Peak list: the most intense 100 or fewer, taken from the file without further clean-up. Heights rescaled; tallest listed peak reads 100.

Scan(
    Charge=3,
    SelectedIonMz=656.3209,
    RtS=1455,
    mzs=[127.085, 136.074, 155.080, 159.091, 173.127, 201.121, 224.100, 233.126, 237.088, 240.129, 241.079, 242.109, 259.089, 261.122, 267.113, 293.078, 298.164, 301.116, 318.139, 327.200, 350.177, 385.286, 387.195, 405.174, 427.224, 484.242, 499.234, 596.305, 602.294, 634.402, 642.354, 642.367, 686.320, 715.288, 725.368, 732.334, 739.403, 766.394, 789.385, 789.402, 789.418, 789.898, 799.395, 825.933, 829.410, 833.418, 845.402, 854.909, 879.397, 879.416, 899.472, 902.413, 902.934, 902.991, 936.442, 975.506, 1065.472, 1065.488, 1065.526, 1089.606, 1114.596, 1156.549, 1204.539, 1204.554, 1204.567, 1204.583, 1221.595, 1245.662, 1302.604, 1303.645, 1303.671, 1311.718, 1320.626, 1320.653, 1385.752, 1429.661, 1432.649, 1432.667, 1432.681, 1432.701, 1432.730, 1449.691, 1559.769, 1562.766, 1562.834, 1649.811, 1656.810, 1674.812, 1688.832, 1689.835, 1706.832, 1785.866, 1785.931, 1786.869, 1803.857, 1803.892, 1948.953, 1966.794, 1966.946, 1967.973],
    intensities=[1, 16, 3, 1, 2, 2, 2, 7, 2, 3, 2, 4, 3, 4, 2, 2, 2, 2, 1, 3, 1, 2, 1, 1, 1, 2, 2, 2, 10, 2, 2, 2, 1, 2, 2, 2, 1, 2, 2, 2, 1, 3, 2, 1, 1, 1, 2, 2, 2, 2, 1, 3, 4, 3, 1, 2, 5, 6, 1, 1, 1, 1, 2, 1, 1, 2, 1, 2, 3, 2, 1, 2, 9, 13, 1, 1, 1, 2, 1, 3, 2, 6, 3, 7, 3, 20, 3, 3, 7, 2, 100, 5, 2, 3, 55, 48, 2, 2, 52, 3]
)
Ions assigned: 127.085 (int PG-CO), 136.074 (immonium Y), 155.080 (int PG), 159.091 (immonium W), 173.127 (int SI-CO), 201.121 (int SI), 233.126 (a2), 259.089 (y2-H2O), 261.122 (b2), 318.139 (b3), 387.195 (int GSIE), 405.174 (b4), 484.242 (int PGSIE), 602.294 (y9-H2O 2+), 715.288 (y6-NH3), 725.368 (y11 2+), 732.334 (y6), 845.402 (y14-NH3 2+), 879.397 (y7), 902.413 (y15 2+), 1065.472 (y8), 1204.554 (y9-NH3), 1221.595 (y9), 1302.604 (y10-H2O), 1303.645 (y10-NH3), 1320.653 (y10), 1432.667 (y11-NH3), 1449.691 (y11), 1562.766 (b13), 1649.811 (y13), 1688.832 (y14-H2O), 1689.835 (y14-H2O 13C), 1706.832 (y14), 1785.866 (y15-H2O), 1786.869 (y15-H2O 13C), 1803.892 (y15), 1966.946 (prec), 1967.973 (prec 13C)
Hits:
1. YPGSIEVRWFRNGQEE 99%
Intensity explained: 66%
Bond coverage: 11 of 15
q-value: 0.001
Order not shown by the fragments: R11-G13, Q14-E16

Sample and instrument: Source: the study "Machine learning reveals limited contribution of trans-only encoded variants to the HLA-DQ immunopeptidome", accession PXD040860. Derived from Homo sapiens. Take into account that no protease digestion was applied to these peptides. Acquisition was done on TripleTOF 5600.